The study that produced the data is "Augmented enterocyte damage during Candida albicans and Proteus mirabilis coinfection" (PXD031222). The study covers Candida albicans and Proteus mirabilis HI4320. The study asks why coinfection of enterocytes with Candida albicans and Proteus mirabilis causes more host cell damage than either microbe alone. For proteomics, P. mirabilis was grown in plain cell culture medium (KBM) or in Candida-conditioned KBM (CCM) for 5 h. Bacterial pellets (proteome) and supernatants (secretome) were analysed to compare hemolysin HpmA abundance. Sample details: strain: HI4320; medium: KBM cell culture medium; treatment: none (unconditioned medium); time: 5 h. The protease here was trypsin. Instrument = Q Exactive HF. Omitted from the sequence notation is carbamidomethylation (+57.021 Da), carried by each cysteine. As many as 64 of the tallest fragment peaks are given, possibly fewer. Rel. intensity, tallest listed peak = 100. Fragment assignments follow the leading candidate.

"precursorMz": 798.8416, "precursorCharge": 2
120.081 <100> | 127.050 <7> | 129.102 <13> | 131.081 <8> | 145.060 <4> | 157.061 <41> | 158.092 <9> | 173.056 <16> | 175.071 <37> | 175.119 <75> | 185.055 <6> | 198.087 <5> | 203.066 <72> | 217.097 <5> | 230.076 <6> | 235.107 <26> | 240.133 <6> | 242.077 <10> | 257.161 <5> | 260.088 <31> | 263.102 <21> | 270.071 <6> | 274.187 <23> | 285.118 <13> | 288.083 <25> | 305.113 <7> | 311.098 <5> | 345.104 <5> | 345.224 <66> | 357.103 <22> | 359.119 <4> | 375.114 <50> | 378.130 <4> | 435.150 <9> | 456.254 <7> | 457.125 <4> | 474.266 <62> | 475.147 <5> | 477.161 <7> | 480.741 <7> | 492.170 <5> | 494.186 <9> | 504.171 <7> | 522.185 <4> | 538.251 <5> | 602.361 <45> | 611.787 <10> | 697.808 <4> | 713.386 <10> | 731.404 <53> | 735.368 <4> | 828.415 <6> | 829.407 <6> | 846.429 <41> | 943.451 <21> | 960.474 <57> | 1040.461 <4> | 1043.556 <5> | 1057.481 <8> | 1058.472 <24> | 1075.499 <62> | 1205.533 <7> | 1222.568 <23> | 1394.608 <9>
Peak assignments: y1 175.119; y2 274.187; y3 345.224; y4 474.266; y5 602.361; y6 731.404; y7 846.429; y8 960.474; y8++ 480.741; y9 1075.499; y9++ 538.251; y10 1222.568; y10++ 611.787; y12 1394.608; y12++ 697.808; b2 203.066; b3 260.088; b4 375.114; b5 522.185; y1-NH3 158.092; y2-NH3 257.161; y4-H2O 456.254; y6-H2O 713.386; y7-H2O 828.415; y7-NH3 829.407; y8-NH3 943.451; y9-H2O 1057.481; y9-NH3 1058.472; y10-NH3 1205.533; b2-H2O 185.055; b3-H2O 242.077; b4-H2O 357.103; b5-H2O 504.171; a2 175.071; a5 494.186; internal-DG-CO 145.060; internal-DG 173.056; internal-DN 230.076; internal-DF-CO 235.107; internal-DF 263.102; internal-DGD 288.083; internal-DND 345.104; internal-NDE 359.119; internal-DFD 378.130; internal-DGDF 435.150; internal-DFDN 492.170; imm(F) 120.081
Possible identities:
#1 SDGDFDNDEKEAVR [high]
Modifications: none
Matched intensity: 89%
Backbone bonds with an ion: 12 of 13
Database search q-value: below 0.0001
Organism: Proteus mirabilis
Observed mass: 1595.669 Da